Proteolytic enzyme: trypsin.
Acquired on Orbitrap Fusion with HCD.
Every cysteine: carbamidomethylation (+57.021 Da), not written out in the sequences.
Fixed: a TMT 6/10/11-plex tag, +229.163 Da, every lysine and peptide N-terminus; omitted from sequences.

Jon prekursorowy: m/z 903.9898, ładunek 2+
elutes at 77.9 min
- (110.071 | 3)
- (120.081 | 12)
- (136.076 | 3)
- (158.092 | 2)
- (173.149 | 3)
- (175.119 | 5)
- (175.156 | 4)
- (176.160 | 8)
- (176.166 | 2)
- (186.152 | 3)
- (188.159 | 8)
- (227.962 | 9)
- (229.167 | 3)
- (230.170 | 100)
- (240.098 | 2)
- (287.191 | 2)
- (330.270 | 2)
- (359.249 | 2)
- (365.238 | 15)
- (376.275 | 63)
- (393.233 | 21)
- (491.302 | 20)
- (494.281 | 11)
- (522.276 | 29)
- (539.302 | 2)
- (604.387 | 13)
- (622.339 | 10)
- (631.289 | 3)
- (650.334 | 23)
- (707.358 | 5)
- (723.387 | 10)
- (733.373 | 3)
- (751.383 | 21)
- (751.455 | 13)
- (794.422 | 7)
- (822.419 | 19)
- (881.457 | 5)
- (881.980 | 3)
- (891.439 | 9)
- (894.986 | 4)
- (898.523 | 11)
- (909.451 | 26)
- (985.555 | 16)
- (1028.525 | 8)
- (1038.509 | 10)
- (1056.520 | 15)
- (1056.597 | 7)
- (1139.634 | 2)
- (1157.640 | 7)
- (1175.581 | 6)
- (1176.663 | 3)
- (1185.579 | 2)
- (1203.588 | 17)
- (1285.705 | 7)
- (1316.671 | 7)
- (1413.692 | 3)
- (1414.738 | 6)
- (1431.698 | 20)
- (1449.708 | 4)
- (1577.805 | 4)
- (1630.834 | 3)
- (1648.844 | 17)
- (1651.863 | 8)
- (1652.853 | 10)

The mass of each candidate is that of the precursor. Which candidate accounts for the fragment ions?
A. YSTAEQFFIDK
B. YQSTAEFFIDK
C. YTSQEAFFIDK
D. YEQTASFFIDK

Choose D, YEQTASFFIDK.

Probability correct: 99%
Assignments: 120.081 = imm(F) | 136.076 = imm(Y) | 230.170 = tag ion | 359.249 = y1-NH3 | 365.238 = a1 | 376.275 = y1 | 393.233 = b1 | 491.302 = y2 | 494.281 = a2 | 522.276 = b2 | 604.387 = y3 | 622.339 = a3 | 650.334 = b3 | 723.387 = a4 | 733.373 = b4-H2O | 751.383 = b4 | 751.455 = y4 | 794.422 = a5 | 822.419 = b5 | 881.457 = a6 | 891.439 = b6-H2O | 894.986 = precursor-H2O^2+ | 898.523 = y5 | 909.451 = b6 | 985.555 = y6 | 1028.525 = a7 | 1038.509 = b7-H2O | 1056.520 = b7 | 1056.597 = y7 | 1139.634 = y8-H2O | 1157.640 = y8 | 1185.579 = b8-H2O | 1203.588 = b8 | 1285.705 = y9 | 1316.671 = b9 | 1413.692 = b10-H2O | 1414.738 = y10 | 1431.698 = b10